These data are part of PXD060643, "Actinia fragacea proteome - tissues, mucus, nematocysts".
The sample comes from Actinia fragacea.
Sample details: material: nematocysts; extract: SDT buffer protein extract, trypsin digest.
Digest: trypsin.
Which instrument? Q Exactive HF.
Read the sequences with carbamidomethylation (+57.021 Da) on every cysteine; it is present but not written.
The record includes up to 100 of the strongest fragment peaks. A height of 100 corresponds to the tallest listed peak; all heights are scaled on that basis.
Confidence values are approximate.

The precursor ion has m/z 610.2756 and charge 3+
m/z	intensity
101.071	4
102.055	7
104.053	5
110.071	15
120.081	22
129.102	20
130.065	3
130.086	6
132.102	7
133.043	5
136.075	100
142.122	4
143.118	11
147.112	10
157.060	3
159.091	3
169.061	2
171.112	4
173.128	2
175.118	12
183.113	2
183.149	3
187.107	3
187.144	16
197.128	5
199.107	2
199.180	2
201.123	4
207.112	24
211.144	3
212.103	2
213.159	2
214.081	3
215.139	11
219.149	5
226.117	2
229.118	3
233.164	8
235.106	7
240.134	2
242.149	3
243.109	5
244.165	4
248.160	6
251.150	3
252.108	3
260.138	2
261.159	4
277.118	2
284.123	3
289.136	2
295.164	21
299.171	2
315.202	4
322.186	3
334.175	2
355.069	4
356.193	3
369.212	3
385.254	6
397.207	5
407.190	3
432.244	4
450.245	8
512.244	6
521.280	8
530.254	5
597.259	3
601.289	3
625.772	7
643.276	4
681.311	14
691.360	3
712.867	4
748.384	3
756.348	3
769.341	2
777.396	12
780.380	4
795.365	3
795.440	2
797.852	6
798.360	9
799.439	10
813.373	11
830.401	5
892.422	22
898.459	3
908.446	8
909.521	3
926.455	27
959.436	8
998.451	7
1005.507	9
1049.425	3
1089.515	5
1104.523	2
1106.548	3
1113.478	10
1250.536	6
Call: AYGSSIHDSMVCAGFAR
ID confidence: 0.99
PTMs: only the fixed ones
Elemental formula: C77H117N23O25S2
Theoretical neutral mass: 1827.8032 Da
Matched intensity: 39%
Backbone bonds with an ion: 10 of 16
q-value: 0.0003
Protein: Uncharacterized protein LOC116301615 (LOC116301615, A0A6P8IID2)
Residues: 241-257
Observed mass: 1827.805 Da
Stretches of unproven order: A1-Y2, S4-I6, S9-M10, G14-A16
Ions assigned: 104.053: immonium M | 110.071: immonium H | 120.081: immonium F | 133.043: immonium C(cam) | 136.075: immonium Y | 175.118: y1 | 207.112: a2 | 235.106: b2 | 450.245: y4 | 521.280: y5 | 625.772: y11^2 | 681.311: y6 | 769.341: y14^2 | 780.380: y7 | 797.852: y15^2 | 798.360: y15^2+i | 998.451: y9 | 1049.425: b10 | 1113.478: y10 | 1250.536: y11
Likely co-fragmented peptide: KNEGTPEGLYL (2+), giving 132.102: y1 | 295.164: y2 | 530.254: b5 | 691.360: y6 | 756.348: b7 | 813.373: b8 | 926.455: b9 | 1089.515: b10